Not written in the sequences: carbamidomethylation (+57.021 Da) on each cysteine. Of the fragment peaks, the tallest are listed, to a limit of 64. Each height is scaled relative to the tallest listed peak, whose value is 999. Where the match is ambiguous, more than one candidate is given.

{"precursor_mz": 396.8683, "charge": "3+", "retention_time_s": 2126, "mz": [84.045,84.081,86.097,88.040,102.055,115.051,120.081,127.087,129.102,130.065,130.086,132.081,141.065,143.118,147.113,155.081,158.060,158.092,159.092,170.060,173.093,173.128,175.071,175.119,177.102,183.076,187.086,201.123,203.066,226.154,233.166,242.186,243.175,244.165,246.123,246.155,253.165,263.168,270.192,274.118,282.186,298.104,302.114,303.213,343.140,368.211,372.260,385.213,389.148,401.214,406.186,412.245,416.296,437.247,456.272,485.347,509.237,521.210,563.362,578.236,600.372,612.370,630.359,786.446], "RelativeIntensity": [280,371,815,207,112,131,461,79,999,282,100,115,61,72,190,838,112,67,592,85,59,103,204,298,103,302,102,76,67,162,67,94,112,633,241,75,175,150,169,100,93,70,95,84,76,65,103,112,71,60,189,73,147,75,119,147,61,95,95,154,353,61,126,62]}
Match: EADSWDLKPK
Posterior probability: 0.99
Chemical formula: C53H81N13O18
Intensity explained: 50%
Cleavages seen: 7 of 9
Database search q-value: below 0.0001
From protein: Aspartyl aminopeptidase (DPMN_074403, A0A9D3YJQ0)
Order not fixed by the main ion series: E1-D3
Fragment assignments:
  147.11 y(1)
  244.17 y(2)
  372.26 y(3)
  485.35 y(4)
  243.18 y(4)^2
  600.37 y(5)
  786.45 y(6)
  437.25 y(7)^2
  129.10 y(1)-H2O
  130.09 y(1)-NH3
  226.15 y(2)-H2O
  385.21 y(6)-NH3^2
  183.08 b(2)-H2O
  298.10 b(3)-H2O
  102.06 a(1)
  173.09 a(2)
  389.15 internal DSW
  84.05 E-H2O immonium
  84.08 K-NH3 immonium
  86.10 L/I immonium
  88.04 D immonium
  159.09 W immonium

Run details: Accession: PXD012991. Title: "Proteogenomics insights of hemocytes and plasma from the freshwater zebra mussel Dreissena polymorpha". Source organism: Dreissena polymorpha. Digestion was done with trypsin. Recorded on Q Exactive.